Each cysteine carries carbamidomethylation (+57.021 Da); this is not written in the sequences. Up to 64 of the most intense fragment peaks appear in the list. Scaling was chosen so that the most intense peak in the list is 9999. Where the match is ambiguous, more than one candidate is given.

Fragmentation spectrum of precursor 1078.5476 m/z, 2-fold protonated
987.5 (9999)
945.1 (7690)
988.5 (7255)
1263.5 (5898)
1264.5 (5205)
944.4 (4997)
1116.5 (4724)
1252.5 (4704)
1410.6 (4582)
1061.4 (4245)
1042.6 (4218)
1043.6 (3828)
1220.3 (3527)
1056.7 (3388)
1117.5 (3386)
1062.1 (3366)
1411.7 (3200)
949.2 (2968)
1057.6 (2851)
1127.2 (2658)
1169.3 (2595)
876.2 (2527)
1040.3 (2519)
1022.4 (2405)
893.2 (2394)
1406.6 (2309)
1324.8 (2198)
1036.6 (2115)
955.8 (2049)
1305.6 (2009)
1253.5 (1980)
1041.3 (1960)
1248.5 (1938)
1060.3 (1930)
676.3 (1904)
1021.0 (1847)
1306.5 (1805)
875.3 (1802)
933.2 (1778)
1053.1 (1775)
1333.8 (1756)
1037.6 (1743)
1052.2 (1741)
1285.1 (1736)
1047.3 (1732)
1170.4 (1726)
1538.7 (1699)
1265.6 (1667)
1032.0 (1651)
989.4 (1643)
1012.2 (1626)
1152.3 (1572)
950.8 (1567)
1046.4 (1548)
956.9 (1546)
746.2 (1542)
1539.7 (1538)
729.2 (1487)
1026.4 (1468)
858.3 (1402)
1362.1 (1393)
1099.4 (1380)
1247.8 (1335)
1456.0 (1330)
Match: CVEQTGAFFEPTLAALFVR
Estimated confidence: fairly confident, 90%
Other contenders: -
Share of listed intensity explained: 43%
Cleavages seen: 6 of 18
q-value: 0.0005
Measured neutral mass: 2155.081 Da
Peaks accounted for: 987.5 = y9; 988.5 = y9 iso1; 1263.5 = y11; 1264.5 = y11 iso1; 1116.5 = y10; 1410.6 = y12; 1117.5 = y10 iso1; 1411.7 = y12 iso1; 1169.3 = b10; 876.2 = b8-NH3; 1040.3 = b9; 1022.4 = b9-H2O; 893.2 = b8; 1041.3 = b9 iso1; 1248.5 = b11-H2O; 676.3 = y6; 875.3 = b8-H2O; 1170.4 = b10 iso1; 1538.7 = y14; 1152.3 = b10-NH3; 746.2 = b7; 1539.7 = y14 iso1; 729.2 = b7-NH3

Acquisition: Proteins were cut into peptides with trypsin. Fragmentation | CID. Fragments were measured at unit resolution, so match them within 0.5 m/z.